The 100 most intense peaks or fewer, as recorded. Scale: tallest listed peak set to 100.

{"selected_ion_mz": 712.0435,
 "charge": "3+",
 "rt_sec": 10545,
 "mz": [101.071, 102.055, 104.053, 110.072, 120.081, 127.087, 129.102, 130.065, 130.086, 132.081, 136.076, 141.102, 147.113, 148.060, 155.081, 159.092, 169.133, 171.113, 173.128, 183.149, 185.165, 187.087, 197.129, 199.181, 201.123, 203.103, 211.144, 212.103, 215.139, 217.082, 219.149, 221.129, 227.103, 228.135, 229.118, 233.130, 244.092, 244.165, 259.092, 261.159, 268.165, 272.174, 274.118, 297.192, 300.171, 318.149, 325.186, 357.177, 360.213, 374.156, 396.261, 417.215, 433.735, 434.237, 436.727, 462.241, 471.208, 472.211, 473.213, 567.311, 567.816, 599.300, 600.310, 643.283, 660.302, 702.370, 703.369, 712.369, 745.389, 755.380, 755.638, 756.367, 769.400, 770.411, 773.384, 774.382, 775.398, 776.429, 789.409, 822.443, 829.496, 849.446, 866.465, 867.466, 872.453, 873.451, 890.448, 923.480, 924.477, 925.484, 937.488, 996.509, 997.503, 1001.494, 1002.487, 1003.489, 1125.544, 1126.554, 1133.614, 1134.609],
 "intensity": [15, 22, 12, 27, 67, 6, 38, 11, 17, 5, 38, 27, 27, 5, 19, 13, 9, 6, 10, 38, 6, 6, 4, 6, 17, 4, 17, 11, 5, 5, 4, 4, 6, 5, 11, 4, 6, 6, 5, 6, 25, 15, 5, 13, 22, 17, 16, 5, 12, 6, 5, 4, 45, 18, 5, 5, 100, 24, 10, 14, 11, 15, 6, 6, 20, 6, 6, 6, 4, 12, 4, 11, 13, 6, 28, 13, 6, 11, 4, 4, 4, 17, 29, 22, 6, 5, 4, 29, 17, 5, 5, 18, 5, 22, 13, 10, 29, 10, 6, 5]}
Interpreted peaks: 101.071 -> immonium Q; 102.055 -> immonium E; 104.053 -> immonium M; 148.060 -> y1; 212.103 -> int(GPG); 259.092 -> y2-H2O; 268.165 -> int(PLG); 318.149 -> b3; 325.186 -> int(LGPG); 357.177 -> int(DQL); 374.156 -> y3; 396.261 -> int(PGLK); 417.215 -> b4; 433.735 -> y8++; 434.237 -> y8++ M+1; 462.241 -> y9++; 471.208 -> y4; 472.211 -> y4 M+1; 473.213 -> y4 M+2; 567.311 -> y11++; 567.816 -> y11++ M+1; 599.300 -> y5; 643.283 -> b6-NH3; 660.302 -> b6; 745.389 -> a7; 755.380 -> b7-H2O; 756.367 -> b7-NH3; 769.400 -> y7; 770.411 -> y7 M+1; 773.384 -> b7; 774.382 -> b7 M+1; 849.446 -> y8-NH3; 866.465 -> y8; 867.466 -> y8 M+1; 872.453 -> b8; 873.451 -> b8 M+1; 923.480 -> y9; 924.477 -> y9 M+1; 925.484 -> y9 M+2; 1001.494 -> b9; 1133.614 -> y11; 1134.609 -> y11 M+1
Sequences that fit: {"M[+15.9949]GLVDQLVEPLGPGLKPPEE": 0.99}
Calculated mass: 2133.1028 Da; Mass error: +2.8 ppm; Bonds covered: 13 of 19; From protein: Trifunctional enzyme subunit alpha, mitochondrial (HADHA, P40939); Position in protein: 215-234; Species: Homo sapiens; Observed mass: 2133.109 Da; Order taken from the database: M1-L3, D5-Q6, P10-L11, G14-L15, P18-E19

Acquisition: Taxonomy: Homo sapiens. Conditions of this sample: method: Q Exactive, LC-MS/MS. Acquired with HCD fragmentation.